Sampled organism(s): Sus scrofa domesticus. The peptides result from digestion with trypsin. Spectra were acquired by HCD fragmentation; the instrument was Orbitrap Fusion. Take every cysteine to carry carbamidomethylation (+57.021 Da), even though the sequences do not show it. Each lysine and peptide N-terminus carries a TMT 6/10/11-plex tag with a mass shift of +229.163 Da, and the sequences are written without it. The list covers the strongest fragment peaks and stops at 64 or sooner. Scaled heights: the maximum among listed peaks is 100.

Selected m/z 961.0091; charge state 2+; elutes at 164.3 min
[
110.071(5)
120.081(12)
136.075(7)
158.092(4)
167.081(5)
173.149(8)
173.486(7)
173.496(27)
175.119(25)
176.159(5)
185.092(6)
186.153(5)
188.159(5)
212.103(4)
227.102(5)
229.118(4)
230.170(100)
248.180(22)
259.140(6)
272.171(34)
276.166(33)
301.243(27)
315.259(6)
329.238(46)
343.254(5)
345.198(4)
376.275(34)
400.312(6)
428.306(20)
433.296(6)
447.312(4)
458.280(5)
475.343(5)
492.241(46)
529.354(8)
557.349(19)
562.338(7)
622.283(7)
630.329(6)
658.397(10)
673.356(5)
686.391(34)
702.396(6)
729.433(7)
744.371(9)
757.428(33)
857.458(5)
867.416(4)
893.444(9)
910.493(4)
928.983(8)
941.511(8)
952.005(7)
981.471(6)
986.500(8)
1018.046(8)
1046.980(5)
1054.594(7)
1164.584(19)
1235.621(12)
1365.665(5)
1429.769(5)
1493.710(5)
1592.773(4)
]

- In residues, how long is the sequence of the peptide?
  Number of residues: 15.

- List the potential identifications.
  1. VVEEAPSIFLDSETR, 0.99

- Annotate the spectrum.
  120.081 -> immonium F | 158.092 -> y1-17 | 167.081 -> internal PS-18 | 175.119 -> y1 | 185.092 -> internal PS | 229.118 -> internal VE | 230.170 -> tag ion | 259.140 -> y2-17 | 276.166 -> y2 | 301.243 -> a1 | 329.238 -> b1 | 400.312 -> a2 | 428.306 -> b2 | 492.241 -> y4 | 529.354 -> a3 | 557.349 -> b3 | 658.397 -> a4 | 673.356 -> internal PSIFLD | 686.391 -> b4 | 729.433 -> a5 | 757.428 -> b5 | 867.416 -> y7 | 941.511 -> b7 | 952.005 -> p-18^2+ | 1054.594 -> b8 | 1164.584 -> y10 | 1235.621 -> y11 | 1429.769 -> b11 | 1493.710 -> y13 | 1592.773 -> y14

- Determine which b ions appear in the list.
  b1, b2, b3, b4, b5, b7, b8 and b11.